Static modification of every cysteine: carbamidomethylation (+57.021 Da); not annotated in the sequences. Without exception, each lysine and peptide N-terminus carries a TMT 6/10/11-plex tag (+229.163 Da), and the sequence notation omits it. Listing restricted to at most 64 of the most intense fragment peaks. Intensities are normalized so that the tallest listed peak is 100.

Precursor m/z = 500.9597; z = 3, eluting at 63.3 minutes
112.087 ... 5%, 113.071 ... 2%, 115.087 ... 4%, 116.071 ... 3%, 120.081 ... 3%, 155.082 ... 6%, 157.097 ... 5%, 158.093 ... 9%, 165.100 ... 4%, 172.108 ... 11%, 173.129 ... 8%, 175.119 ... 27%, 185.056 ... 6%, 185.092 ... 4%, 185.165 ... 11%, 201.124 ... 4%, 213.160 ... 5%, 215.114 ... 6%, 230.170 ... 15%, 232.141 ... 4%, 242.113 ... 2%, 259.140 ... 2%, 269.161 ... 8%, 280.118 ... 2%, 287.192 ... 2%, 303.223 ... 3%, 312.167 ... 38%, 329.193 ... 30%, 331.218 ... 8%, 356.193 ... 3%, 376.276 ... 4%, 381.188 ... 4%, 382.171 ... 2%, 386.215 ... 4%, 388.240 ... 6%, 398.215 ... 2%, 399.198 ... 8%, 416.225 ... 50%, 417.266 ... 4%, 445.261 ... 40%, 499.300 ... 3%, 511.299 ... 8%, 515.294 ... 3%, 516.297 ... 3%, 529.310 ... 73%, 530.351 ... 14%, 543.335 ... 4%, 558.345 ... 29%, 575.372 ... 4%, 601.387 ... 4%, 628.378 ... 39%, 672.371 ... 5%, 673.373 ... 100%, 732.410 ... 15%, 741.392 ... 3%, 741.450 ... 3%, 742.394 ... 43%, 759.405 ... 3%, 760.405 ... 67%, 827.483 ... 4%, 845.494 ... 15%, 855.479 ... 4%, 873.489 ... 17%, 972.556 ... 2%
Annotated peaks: y1 +R (175.119), y2 +G (232.141), y3 +P (329.193), y3^2 (165.100), y4 +S (416.225), y5 +L (529.310), y6 +V (628.378), b1 +T (331.218), b2 +G (388.240), b3 +G (445.261), b4 +L (558.345), b5 +D (673.373), b6 +S (760.405), b7 +L (873.489), b8 +V (972.556), y1-NH3 (158.093), y2-NH3 (215.114), y3-NH3 (312.167), y4-H2O (398.215), y4-NH3 (399.198), y5-H2O (511.299), b6-H2O (742.394), b7-H2O (855.479), a1 (303.223), a3 (417.266), a4 (530.351), a6 (732.410), a7 (845.494), int(PG) (155.082), int(SP-CO) (157.097), int(SL-CO) (173.129), int(SP) (185.092), int(LV-CO) (185.165), int(SL) (201.124), int(LV) (213.160), int(SPG) (242.113), imm(R-NH3) (112.087), cleaved tag (230.170)
Leading candidate: TGGLDSLVLSPGR, very strong
Elemental formula: C62[13C]4H114N17[15N]O21
Monoisotopic mass: 1499.8510 Da
Precursor mass error: +4.1 ppm
Matched intensity: 88%
Bond coverage: 12 of 12
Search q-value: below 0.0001
From protein: Inactive ADP-ribosyltransferase ARH2 (Adprhl1, Q8BGK2)
Protein's organism: Mus musculus
Neutral mass: 1499.857 Da
Order not fixed by the main ion series: none

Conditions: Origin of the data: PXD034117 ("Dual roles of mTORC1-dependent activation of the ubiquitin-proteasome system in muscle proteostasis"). Sampled organism(s): Mus musculus. enzyme=trypsin. MS/MS acquired on Q Exactive HF.